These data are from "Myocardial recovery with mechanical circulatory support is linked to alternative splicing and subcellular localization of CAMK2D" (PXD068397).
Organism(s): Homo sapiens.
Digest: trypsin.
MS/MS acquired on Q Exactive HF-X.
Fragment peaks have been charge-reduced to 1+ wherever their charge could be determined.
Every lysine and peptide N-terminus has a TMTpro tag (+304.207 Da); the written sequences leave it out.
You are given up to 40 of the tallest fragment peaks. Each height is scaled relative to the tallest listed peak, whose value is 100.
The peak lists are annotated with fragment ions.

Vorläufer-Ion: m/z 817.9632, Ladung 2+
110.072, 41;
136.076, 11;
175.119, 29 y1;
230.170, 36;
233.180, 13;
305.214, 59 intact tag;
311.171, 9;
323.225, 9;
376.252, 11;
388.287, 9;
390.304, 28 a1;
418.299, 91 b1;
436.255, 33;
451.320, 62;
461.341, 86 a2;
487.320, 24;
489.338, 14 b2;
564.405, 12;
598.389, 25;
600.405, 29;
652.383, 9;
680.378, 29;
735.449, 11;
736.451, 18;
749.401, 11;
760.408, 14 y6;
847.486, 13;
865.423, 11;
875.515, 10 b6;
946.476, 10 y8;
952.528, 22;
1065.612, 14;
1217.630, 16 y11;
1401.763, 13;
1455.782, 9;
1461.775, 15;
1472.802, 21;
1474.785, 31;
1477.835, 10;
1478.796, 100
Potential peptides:
  LATVGELQAAW(+15.99)R (0.35)